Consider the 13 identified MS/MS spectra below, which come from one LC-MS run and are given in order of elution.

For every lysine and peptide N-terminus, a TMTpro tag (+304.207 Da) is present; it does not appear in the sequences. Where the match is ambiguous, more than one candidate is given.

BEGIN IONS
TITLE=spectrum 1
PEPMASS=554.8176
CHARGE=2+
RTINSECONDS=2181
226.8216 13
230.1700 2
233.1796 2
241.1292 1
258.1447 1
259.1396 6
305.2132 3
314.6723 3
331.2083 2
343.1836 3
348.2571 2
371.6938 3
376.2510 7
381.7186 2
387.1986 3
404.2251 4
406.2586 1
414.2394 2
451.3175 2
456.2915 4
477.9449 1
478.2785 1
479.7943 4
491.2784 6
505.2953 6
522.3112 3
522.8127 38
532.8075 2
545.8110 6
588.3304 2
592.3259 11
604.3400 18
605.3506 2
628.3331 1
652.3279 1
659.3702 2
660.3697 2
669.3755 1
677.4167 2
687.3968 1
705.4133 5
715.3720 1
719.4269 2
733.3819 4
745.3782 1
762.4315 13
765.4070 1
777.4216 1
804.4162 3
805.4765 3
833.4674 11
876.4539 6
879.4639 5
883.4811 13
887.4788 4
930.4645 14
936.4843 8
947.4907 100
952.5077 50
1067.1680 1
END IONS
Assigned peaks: {"404.23": "y4", "604.34": "y6", "733.38": "y7", "376.25": "b1", "505.30": "b2", "592.33": "b3", "705.41": "b4", "762.43": "b5", "833.47": "b6", "259.14": "y2-NH3", "387.20": "y4-NH3", "715.37": "y7-H2O", "687.40": "b4-H2O", "348.26": "a1", "677.42": "a4", "805.48": "a6", "545.81": "prec-H2O++", "258.14": "SLG internal", "305.21": "cleaved tag"}
Peptide: AESLGATR [near certain]
Modified residues: only the fixed ones | Molecular formula: C40[13C]7H82N12[15N]2O16

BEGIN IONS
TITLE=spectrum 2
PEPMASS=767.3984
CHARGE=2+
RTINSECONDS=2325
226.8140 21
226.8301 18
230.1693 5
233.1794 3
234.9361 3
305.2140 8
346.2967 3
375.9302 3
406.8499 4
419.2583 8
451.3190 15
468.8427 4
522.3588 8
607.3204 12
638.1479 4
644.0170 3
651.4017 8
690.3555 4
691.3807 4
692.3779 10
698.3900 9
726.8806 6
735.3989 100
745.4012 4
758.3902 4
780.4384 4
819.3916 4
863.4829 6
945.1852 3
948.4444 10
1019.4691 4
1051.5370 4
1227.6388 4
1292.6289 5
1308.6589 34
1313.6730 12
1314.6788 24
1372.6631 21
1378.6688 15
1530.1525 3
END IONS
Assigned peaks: {"451.32": "y1", "522.36": "y2", "651.40": "y3", "780.44": "y4", "419.26": "b1", "607.32": "b3", "863.48": "y5-CH4SO", "1051.54": "y7-CH4SO", "690.36": "b4-CH4SO", "948.44": "b6-CH4SO", "735.40": "prec-CH4SO++", "758.39": "prec-H2O++", "305.21": "cleaved tag"}
Peptide: NGMM[Oxidation]EEAK [very likely]
Modified residues: oxidation on M4 | Molecular formula: C51[13C]14H110N12[15N]4O21S2

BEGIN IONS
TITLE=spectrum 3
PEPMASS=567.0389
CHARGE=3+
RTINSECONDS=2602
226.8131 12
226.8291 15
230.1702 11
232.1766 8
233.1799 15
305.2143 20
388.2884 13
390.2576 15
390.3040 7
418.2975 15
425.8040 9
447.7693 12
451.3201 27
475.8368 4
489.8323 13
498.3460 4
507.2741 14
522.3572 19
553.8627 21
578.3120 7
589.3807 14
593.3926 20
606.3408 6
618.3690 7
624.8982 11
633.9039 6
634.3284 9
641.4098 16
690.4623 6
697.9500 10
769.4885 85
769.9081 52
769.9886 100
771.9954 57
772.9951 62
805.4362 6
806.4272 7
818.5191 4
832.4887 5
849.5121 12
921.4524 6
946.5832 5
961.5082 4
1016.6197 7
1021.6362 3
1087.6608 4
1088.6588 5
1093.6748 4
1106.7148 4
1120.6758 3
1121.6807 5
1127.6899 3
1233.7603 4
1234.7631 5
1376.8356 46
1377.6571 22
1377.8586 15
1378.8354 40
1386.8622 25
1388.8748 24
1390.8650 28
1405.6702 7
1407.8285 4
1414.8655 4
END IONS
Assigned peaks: {"451.32": "y1", "522.36": "y2", "593.39": "y3", "849.51": "y5", "641.41": "y6++", "418.30": "b1", "425.80": "b2++", "489.83": "b3++", "1106.71": "b4", "553.86": "b4++", "589.38": "b5++", "624.90": "b6++", "832.49": "y5-NH3", "390.30": "a1", "305.21": "cleaved tag"}
Peptide: LKQQAAK [near certain]
Modified residues: only the fixed ones | Molecular formula: C58[13C]21H138N14[15N]6O19

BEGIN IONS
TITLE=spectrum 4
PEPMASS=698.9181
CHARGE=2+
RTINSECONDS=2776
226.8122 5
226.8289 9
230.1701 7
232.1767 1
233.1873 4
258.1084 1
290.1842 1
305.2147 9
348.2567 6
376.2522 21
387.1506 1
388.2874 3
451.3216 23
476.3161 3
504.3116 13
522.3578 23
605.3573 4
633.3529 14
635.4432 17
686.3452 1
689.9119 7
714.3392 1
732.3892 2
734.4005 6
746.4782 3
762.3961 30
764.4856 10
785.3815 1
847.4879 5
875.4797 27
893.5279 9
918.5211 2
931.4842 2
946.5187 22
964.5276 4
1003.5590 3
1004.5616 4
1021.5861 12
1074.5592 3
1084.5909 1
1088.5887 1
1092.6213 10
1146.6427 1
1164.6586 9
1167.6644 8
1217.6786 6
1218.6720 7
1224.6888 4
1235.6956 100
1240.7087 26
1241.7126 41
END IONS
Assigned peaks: {"451.32": "y1", "522.36": "y2", "635.44": "y3", "764.49": "y4", "893.53": "y5", "1021.59": "y6", "376.25": "b1", "504.31": "b2", "633.35": "b3", "762.40": "b4", "875.48": "b5", "946.52": "b6", "746.48": "y4-H2O", "1004.56": "y6-NH3", "348.26": "a1", "476.32": "a2", "605.36": "a3", "734.40": "a4", "847.49": "a5", "918.52": "a6", "689.91": "prec-H2O++", "258.11": "QE internal", "387.15": "QEE internal", "305.21": "cleaved tag"}
Peptide: AQEELAK [near certain]
Modified residues: only the fixed ones | Molecular formula: C49[13C]14H107N11[15N]4O19

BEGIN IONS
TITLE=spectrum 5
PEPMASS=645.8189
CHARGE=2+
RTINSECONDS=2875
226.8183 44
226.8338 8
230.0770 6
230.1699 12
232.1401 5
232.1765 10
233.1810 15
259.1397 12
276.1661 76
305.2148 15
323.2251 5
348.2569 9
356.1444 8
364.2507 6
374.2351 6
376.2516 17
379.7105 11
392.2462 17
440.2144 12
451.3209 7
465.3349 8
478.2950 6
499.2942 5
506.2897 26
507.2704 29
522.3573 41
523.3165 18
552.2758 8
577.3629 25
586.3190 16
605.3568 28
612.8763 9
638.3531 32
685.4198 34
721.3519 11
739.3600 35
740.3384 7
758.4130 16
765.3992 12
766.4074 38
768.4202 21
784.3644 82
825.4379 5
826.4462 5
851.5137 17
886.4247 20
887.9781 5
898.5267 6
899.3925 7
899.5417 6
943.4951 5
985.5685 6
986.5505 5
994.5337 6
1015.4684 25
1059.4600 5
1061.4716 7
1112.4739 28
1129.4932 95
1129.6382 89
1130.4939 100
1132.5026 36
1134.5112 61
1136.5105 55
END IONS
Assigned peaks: {"276.17": "y2", "552.28": "y4", "784.36": "y6", "899.39": "y7", "392.25": "b1", "507.27": "b2", "739.36": "b4", "886.42": "b5", "1015.47": "b6", "259.14": "y2-NH3", "721.35": "b4-H2O", "364.25": "a1", "305.21": "cleaved tag"}
Peptide: SDMTFETR [near certain]
Modified residues: only the fixed ones | Molecular formula: C48[13C]7H88N12[15N]2O19S

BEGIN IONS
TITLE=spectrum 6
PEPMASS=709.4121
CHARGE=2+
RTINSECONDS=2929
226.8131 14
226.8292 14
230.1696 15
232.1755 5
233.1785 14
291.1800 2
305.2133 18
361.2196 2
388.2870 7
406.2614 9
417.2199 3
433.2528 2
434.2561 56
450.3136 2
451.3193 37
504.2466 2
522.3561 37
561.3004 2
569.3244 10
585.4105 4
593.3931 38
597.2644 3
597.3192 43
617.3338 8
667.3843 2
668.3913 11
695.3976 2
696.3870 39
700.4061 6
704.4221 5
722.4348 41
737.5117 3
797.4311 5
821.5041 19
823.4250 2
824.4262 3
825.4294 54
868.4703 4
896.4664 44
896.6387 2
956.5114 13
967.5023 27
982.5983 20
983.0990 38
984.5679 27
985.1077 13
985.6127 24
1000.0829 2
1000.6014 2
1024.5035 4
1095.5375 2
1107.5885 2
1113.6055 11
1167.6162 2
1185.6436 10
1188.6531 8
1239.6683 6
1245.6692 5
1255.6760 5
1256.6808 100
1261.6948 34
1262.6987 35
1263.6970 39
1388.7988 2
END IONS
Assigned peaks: {"451.32": "y1", "522.36": "y2", "593.39": "y3", "722.43": "y4", "821.50": "y5", "984.57": "y6", "434.26": "b1", "597.32": "b2", "696.39": "b3", "825.43": "b4", "896.47": "b5", "967.50": "b6", "704.42": "y4-H2O", "406.26": "a1", "569.32": "a2", "668.39": "a3", "797.43": "a4", "868.47": "a5", "700.41": "prec-H2O++", "305.21": "cleaved tag"}
Peptide: EYVEAAK [near certain]
Modified residues: only the fixed ones | Molecular formula: C52[13C]14H106N10[15N]4O19

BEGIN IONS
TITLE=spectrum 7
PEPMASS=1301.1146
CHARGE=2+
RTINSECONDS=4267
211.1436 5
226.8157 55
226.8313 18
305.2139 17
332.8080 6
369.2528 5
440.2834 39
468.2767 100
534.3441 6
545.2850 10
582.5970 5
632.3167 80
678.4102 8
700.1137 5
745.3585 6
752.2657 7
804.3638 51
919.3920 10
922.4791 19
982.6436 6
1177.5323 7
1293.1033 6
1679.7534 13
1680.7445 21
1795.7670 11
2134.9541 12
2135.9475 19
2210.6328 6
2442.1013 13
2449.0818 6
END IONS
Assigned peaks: {"545.29": "y5", "632.32": "y6", "804.36": "y8", "919.39": "y9", "1679.75": "y17", "468.28": "b1", "678.41": "b3", "922.48": "b5", "440.28": "a1", "211.14": "PL internal", "305.21": "cleaved tag", "1680.74": "y17 iso1"}
Peptide: YPLEDGQGNFGSIDGDSPAAMR [very likely]
Modified residues: only the fixed ones | Molecular formula: C105[13C]7H170N28[15N]2O39S

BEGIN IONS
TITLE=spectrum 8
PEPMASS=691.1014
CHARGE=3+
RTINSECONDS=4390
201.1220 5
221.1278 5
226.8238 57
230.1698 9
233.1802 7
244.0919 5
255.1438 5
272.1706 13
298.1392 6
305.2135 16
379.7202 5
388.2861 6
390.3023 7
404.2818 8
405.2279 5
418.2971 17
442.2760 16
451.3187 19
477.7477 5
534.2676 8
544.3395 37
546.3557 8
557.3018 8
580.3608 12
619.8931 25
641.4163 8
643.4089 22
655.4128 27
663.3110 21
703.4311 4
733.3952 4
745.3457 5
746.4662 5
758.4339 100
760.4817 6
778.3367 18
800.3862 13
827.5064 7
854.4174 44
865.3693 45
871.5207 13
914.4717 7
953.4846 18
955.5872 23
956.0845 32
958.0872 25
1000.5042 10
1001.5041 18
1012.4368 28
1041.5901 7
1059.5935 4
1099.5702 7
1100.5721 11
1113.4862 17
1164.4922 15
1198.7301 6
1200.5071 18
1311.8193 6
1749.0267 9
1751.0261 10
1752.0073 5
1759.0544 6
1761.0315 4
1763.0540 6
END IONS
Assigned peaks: {"451.32": "y1", "580.36": "y2", "1198.73": "y5", "1311.82": "y6", "827.51": "y9++", "418.30": "b1", "546.36": "b2", "760.48": "b4", "746.47": "b8++", "390.30": "a1", "305.21": "cleaved tag"}
Peptide: LQTLLAKDEK [very likely]
Modified residues: only the fixed ones | Molecular formula: C75[13C]21H166N16[15N]6O26

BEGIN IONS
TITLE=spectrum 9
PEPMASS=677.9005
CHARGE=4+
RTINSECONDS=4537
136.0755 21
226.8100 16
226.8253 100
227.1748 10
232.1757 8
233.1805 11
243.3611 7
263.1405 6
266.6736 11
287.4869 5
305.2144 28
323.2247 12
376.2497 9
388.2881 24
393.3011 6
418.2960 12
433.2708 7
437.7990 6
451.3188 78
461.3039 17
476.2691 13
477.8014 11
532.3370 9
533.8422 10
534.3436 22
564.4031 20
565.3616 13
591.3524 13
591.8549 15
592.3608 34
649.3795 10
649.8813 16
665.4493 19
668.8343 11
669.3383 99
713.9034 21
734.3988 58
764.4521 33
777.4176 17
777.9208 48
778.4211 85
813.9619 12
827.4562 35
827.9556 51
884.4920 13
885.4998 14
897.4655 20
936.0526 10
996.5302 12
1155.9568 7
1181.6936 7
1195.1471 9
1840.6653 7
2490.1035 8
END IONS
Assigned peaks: {"451.32": "y1", "564.40": "y2", "665.45": "y3", "1181.69": "y8", "591.35": "y8++", "376.25": "b1", "433.27": "b2", "532.34": "b3", "734.40": "b5", "897.47": "b6", "996.53": "b7", "764.45": "b9++", "136.08": "immonium Y", "305.21": "cleaved tag", "591.85": "y8++ iso1"}
Peptide: AGVSDYVVKPFNSATLK [near certain]
Modified residues: only the fixed ones | Molecular formula: C106[13C]21H205N23[15N]6O34

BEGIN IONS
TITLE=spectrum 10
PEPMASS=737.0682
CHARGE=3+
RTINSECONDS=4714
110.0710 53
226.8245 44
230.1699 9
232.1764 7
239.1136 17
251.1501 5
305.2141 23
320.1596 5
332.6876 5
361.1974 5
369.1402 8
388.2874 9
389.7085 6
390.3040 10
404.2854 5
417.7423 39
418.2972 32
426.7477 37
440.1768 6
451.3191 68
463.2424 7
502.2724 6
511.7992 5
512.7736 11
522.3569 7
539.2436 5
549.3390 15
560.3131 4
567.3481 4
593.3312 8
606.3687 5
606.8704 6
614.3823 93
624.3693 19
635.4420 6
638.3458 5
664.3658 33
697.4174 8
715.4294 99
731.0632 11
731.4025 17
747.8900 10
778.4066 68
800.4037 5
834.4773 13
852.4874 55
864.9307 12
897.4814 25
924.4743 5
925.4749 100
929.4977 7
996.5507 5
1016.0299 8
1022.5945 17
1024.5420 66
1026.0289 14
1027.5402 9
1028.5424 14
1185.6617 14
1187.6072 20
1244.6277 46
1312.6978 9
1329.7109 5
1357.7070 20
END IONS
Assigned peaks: {"451.32": "y1", "614.38": "y2", "715.43": "y3", "852.49": "y4", "426.75": "y4++", "1022.59": "y6", "511.80": "y6++", "1185.66": "y7", "593.33": "y7++", "418.30": "b1", "549.34": "b2", "664.37": "b3", "778.41": "b5", "925.47": "b6", "1024.54": "b7", "1187.61": "b8", "1244.63": "b9", "1357.71": "b10", "747.89": "b11++", "697.42": "y3-H2O", "834.48": "y4-H2O", "417.74": "y4-H2O++", "390.30": "a1", "897.48": "a6", "996.55": "a7", "1329.71": "a10", "731.06": "prec-H2O+++", "239.11": "HT internal", "251.15": "IH internal", "320.16": "VYG internal", "110.07": "immonium H", "305.21": "cleaved tag", "731.40": "prec-H2O+++ iso1"}
Peptide: LMDGGFVYGIHTYK [near certain]
Modified residues: only the fixed ones | Molecular formula: C91[13C]14H159N19[15N]4O26S

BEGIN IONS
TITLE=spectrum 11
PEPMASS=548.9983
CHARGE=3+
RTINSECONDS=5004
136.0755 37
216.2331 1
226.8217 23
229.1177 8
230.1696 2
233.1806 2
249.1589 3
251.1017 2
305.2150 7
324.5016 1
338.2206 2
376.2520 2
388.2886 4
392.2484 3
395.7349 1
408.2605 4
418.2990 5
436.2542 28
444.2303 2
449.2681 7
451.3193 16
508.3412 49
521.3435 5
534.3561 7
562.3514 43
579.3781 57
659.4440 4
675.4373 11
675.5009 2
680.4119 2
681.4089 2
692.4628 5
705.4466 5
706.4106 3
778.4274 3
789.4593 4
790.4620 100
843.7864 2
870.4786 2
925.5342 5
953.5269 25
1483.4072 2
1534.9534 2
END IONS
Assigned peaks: {"451.32": "y1", "508.34": "y2", "579.38": "y3", "692.46": "y4", "392.25": "b1", "449.27": "b2", "562.35": "b3", "675.44": "b4", "790.46": "b5", "953.53": "b6", "338.22": "y4-NH3++", "534.36": "a3", "925.53": "a6", "229.12": "LD internal", "136.08": "immonium Y", "305.22": "cleaved tag"}
Peptide: SGILDYIAGK [near certain]
Modified residues: only the fixed ones | Molecular formula: C63[13C]14H127N13[15N]4O21

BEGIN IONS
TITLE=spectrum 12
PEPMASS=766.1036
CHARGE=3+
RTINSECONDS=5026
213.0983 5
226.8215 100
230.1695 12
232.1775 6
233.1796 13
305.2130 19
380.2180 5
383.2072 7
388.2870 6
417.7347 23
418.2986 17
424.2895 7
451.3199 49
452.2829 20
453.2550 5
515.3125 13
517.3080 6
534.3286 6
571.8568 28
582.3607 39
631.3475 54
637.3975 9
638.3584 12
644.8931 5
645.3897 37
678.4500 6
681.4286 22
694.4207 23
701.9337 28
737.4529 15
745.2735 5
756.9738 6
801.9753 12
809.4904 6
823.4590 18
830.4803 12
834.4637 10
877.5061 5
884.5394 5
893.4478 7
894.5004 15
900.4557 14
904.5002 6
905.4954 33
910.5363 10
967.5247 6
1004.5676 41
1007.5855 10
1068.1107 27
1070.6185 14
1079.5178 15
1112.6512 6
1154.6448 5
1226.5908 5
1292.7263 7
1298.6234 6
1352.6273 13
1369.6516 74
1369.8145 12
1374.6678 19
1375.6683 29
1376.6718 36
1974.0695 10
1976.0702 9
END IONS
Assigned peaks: {"451.32": "y1", "582.36": "y2", "681.43": "y3", "809.49": "y4", "910.54": "y5", "1292.73": "y8", "418.30": "b1", "834.46": "b6", "905.50": "b7", "1004.57": "b8", "638.36": "y8-NH3++", "645.39": "b4-H2O", "877.51": "a7", "383.21": "PVW internal", "305.21": "cleaved tag"}
Peptide: LTGSNGAVPVWTQVMK [near certain]
Modified residues: only the fixed ones | Molecular formula: C91[13C]14H172N22[15N]4O28S
Looks chimeric with: YKELFLAEGWK/3 at m/z 766.12, with y2 637.40, y3 694.42, y4 823.46, y5 894.50, y6 1007.59, y7 1154.64

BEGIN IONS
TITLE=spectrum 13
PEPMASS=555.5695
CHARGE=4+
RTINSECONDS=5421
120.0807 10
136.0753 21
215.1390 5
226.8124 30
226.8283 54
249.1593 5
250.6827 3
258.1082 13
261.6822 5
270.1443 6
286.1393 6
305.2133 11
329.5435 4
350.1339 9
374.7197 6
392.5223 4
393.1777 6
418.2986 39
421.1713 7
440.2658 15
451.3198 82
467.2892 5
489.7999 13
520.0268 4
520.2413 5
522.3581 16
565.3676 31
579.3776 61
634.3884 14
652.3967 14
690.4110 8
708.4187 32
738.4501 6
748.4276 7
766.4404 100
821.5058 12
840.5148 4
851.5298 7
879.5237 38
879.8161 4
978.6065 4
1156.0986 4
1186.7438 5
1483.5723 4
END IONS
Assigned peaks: {"451.32": "y1", "522.36": "y2", "261.68": "y2++", "579.38": "y3", "708.42": "y4", "821.51": "y5", "418.30": "b1", "565.37": "b2", "652.40": "b3", "766.44": "b4", "879.52": "b5", "690.41": "y4-H2O", "634.39": "b3-H2O", "748.43": "b4-H2O", "738.45": "a4", "851.53": "a5", "258.11": "ADA internal", "286.14": "VAD internal", "350.13": "DAY internal", "421.17": "ADAY internal", "120.08": "immonium F", "136.08": "immonium Y", "305.21": "cleaved tag"}
Peptide: LFSNLVADAYLEGAK [near certain]
Modified residues: only the fixed ones | Molecular formula: C90[13C]14H165N19[15N]4O29

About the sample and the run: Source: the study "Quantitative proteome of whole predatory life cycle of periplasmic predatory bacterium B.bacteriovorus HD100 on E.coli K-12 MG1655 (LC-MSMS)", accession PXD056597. Derived from Bdellovibrio bacteriovorus HD100. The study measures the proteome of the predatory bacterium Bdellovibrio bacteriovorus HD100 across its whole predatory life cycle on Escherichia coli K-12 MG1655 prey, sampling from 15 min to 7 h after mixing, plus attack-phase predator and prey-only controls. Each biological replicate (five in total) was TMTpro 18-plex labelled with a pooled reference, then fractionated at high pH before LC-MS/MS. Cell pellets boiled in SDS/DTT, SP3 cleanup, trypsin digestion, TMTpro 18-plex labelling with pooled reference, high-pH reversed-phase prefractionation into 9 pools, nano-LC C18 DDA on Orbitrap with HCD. Conditions of this sample: strain: HD100 and K-12 MG1655; material: cell pellet; genotype: wild type; medium: Ca/HEPES buffer. The enzyme used for digestion was trypsin. Source instrument: Orbitrap Fusion Lumos.